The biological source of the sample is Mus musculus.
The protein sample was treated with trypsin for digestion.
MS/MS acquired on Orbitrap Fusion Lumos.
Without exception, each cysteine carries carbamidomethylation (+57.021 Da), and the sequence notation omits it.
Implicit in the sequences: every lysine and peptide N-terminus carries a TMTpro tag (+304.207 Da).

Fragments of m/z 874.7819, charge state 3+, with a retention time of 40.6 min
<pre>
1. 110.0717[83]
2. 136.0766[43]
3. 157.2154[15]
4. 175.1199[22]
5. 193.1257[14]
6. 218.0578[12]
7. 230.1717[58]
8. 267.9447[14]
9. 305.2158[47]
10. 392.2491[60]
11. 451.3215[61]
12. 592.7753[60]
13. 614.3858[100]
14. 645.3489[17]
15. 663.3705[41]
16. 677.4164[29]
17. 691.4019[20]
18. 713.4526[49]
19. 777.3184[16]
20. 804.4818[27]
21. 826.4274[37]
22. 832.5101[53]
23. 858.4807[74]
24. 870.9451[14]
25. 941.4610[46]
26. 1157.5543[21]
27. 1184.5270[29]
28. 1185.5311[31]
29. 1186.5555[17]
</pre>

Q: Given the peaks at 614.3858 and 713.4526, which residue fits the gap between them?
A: The spacing comes out at 99.0668. That corresponds to valine (V), residue mass 99.0684.

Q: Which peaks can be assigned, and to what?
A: y1 = 451.3215; y2 = 614.3858; y3 = 713.4526; b1 = 392.2491; b4 = 663.3705; b5 = 826.4274; b6 = 941.4610; b8 = 1184.5270; b4-H2O = 645.3489; immonium H = 110.0717; immonium Y = 136.0766; tag ion = 305.2158; b8 M+1 = 1185.5311

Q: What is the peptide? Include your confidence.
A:
- SPSSYDNEIVMMNHVYK: confident

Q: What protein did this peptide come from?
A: Microtubule-associated serine/threonine-protein kinase 1 (Mast1, Q9R1L5), residues 167 to 183.

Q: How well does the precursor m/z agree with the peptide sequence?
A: Against the calculated m/z of 874.7778, the error is +4.7 ppm.